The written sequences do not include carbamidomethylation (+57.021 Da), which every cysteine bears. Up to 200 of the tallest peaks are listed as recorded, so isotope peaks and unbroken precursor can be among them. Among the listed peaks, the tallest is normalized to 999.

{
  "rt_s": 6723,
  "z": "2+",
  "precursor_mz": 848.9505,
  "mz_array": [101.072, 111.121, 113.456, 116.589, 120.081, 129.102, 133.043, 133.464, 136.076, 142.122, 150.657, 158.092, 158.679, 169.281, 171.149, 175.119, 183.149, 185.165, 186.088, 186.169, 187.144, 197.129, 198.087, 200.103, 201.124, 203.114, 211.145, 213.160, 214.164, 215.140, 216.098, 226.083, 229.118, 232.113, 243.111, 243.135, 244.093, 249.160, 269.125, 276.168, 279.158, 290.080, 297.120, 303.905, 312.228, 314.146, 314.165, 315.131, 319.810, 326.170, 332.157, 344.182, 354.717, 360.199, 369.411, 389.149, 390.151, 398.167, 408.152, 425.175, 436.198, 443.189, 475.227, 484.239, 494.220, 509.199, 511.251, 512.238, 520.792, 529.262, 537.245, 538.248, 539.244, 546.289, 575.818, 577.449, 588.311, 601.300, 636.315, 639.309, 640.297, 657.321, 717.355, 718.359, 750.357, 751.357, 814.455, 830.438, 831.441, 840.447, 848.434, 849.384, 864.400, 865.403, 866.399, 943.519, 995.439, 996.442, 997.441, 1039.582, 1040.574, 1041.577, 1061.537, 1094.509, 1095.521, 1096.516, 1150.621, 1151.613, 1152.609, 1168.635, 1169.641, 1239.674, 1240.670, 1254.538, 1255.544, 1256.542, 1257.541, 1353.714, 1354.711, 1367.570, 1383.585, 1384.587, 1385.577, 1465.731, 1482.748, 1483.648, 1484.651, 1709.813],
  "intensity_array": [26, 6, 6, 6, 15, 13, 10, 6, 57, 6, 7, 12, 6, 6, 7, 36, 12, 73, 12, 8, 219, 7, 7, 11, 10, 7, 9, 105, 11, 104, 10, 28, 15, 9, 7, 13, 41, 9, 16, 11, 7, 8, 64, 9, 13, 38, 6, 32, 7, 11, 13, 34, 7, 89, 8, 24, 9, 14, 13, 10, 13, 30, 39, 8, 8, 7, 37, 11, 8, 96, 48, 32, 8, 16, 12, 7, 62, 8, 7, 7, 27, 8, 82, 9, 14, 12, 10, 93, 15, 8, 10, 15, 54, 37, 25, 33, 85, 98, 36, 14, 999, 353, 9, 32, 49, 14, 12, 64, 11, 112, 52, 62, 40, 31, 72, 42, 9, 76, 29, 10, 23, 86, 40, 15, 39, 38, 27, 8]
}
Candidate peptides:
  TIENAQPILQ[Deamidated]IDNAR (confidence 99%)
Chemical formula: C72H121N21O26 | Calculated monoisotopic mass: 1695.8792 Da | Intensity explained: 67% | Backbone bonds with an ion: 12 of 14 | Species: Homo sapiens | Residues whose order the peaks leave open: T1-I2, N13-A14
Matched peaks: y9 at 1040.574, y9 iso1 at 1041.577, a2 at 187.144, y10 at 1168.635, b2 at 215.140, b5 at 529.262, y7 at 830.438, y3 at 360.199, y6 at 717.355, y12 at 1353.714, internal-ENA-18 at 297.120, y10-17 at 1151.613, y5 at 588.311, y11 at 1239.674, y10 iso1 at 1169.641, internal-EN at 244.093, y11 iso1 at 1240.670, y13 at 1482.748, y4 at 475.227, internal-NAQ at 314.146, b5-18 at 511.251, y1 at 175.119, b3 at 344.182, y8 at 943.519, internal-ENA at 315.131, internal-ENAQ at 443.189, y12 iso1 at 1354.711, internal-EN-18 at 226.083, b6-17 at 640.297, Imm-Q at 101.072, y13-17 at 1465.731, internal-ID at 229.118, y7 iso1 at 831.441, internal-IE at 243.135, internal-NA at 186.088, y1-17 at 158.092, internal-PI-28 at 183.149, y10-18 at 1150.621, y10-18^2 at 575.818, internal-AQ at 200.103, y10-17 iso1 at 1152.609, b5-17 at 512.238, b3-18 at 326.170, internal-EN-28 at 216.098, internal-ID-28 at 201.124, y6 iso1 at 718.359, internal-PI at 211.145, y9^2 at 520.792, b6 at 657.321, b6-18 at 639.309, b2-18 at 197.129

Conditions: The specimen is from Homo sapiens. Conditions of this sample: material: stimulated saliva; extract: LysC and trypsin digest; method: nano-LC C18 reversed phase, Q Exactive HF, top12 DDA HCD. Fragmentation used: HCD.